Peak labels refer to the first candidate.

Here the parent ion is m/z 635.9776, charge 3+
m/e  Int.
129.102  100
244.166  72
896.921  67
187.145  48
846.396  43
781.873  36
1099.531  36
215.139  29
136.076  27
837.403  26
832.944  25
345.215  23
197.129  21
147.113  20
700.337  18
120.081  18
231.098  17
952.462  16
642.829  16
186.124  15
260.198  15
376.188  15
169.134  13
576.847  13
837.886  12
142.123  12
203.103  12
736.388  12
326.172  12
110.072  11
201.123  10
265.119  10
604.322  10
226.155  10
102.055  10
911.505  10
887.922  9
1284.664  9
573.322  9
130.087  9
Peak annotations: {"y1 +K": 147.113, "y2 +P": 244.166, "y3 +T": 345.215, "y5 +EV": 573.322, "y6 +Y": 736.388, "y8 +DT": 952.462, "y9 +F": 1099.531, "y11 2+ +GK": 642.829, "y12 2+ +D": 700.337, "y13 2+ +Y": 781.873, "y14 2+ +E": 846.396, "y15 2+ +T": 896.921, "b2 +IT": 215.139, "y1-H2O": 129.102, "y1-NH3": 130.087, "y2-H2O": 226.155, "y14-NH3 2+": 837.886, "y15-H2O 2+": 887.922, "b2-H2O": 197.129, "b3-H2O": 326.172, "a2": 187.145, "GK internal": 186.124, "VT internal": 201.123, "TE-CO internal": 203.103, "TE internal": 231.098, "TY internal": 265.119, "imm E": 102.055, "imm F": 120.081, "imm Y": 136.076}
Best match: ITEYDGKFDTYEVTPK (99%)
PTMs: none; Formula: C87H128N18O30; Calculated monoisotopic mass: 1904.9044 Da; Precursor mass error: +3.5 ppm; Intensity explained: 82%; Order not fixed by the main ion series: G6-K7, D9-T10, E12-V13

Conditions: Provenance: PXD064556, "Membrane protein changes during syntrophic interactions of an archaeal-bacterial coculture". The study's record names Nitratidesulfovibrio vulgaris str. Hildenborough and Methanococcus maripaludis S2. Protein cleavage by trypsin. Instrument: Orbitrap Exploris 480, HCD.